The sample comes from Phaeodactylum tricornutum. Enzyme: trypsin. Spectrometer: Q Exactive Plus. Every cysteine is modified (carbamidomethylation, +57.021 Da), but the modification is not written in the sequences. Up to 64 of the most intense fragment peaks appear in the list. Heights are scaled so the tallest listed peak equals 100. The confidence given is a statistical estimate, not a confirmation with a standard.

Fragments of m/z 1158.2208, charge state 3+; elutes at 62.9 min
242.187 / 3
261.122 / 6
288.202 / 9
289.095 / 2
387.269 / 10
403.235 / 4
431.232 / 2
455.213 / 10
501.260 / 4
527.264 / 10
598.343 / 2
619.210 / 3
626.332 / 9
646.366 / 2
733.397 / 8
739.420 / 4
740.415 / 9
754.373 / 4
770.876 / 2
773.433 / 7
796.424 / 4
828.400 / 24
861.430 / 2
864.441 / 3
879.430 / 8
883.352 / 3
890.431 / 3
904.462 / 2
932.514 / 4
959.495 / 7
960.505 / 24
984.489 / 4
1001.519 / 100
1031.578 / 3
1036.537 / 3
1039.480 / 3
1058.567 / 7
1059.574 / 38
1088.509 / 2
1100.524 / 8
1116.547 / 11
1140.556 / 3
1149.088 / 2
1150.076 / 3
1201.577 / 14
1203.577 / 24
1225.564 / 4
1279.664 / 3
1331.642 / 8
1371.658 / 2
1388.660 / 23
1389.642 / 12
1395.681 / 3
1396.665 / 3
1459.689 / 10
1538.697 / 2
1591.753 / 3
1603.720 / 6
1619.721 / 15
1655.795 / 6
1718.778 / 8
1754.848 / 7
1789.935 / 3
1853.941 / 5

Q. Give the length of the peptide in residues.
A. It contains 32 residues.

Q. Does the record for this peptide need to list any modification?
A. Yes; oxidation on M2.

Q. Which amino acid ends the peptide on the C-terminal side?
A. Arginine [R].

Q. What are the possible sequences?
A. LM[Oxidation]GISVRPDDTPLEDVVCAGQSDPGNSCVVIR, almost certain

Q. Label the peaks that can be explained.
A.
288.202	y2
387.269	y3
646.366	y5
733.397	y6
904.462	y8
1001.519	y9
501.260	y9 2+
1116.547	y10
1203.577	y11
1331.642	y12
1388.660	y13
1459.689	y14
1619.721	y15
1718.778	y16
261.122	b2
431.232	b4
773.433	b7
1100.524	b10
1201.577	b11
770.876	b14 2+
1655.795	b15
828.400	b15 2+
1754.848	b16
1853.941	b17
984.489	y9-NH3
1036.537	b10-CH4SO
1789.935	b17-CH4SO
403.235	a4
289.095	internal CAG
455.213	internal PLED

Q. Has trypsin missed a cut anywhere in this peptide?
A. No site was missed.

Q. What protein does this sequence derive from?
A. Uncharacterized protein (PHATRDRAFT_44821, B7FVR9), residues 205 to 236.

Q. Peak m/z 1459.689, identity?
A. What appears at m/z 1459.689 is y14, namely the last 14 residues (AGQSDPGNSCVVIR), charge 1+.